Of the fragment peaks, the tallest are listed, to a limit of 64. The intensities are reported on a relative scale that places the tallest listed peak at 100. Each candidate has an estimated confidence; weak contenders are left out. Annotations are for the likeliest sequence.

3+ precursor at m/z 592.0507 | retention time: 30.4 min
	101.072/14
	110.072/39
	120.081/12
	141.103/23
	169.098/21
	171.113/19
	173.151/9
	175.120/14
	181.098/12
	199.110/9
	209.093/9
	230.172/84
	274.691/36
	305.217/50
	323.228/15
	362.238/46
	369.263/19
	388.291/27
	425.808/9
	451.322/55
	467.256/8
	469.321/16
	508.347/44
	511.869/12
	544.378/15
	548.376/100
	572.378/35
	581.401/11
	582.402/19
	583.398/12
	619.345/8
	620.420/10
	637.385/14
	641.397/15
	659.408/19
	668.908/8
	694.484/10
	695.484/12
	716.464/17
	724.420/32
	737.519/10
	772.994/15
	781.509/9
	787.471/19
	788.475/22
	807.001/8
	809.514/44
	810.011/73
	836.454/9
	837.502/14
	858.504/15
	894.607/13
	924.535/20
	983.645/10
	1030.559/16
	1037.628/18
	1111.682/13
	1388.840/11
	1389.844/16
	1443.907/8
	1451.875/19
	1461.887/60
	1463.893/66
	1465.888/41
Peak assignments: 451.322: y1, 508.347: y2, 637.385: y3, 724.420: y4, 837.502: y5, 924.535: y6, 1037.628: y7, 737.519: b1, 369.263: b1^2, 425.808: b2^2, 469.321: b3^2, 305.217: intact tag
Candidates:
1) [+304.2071]-K[+304.2071]LSLSEGK[+304.2071] - confident, 99%
PTMs: a TMTpro tag on the N-terminus, a TMTpro tag on K1 and a TMTpro tag on K8
Monoisotopic mass: 1773.1182 Da
Explained intensity: 20%
Bond coverage: 7 of 7
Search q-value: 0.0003
Neutral mass: 1773.130 Da
Looks chimeric with: [+304.2071]-GPLSQAPTPAPK[+304.2071], charge 3, m/z 591.36; its peaks: 548.376: y2, 572.378: b3, 659.408: b4, 716.464: y4, 787.471: b5, 858.504: b6

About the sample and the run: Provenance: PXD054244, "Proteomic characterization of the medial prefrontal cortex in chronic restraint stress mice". The sample was sourced from Mus musculus. The sample: material: medial prefrontal cortex. The digest was prepared with trypsin. The mass spectrometer used for acquisition was Orbitrap Fusion Lumos.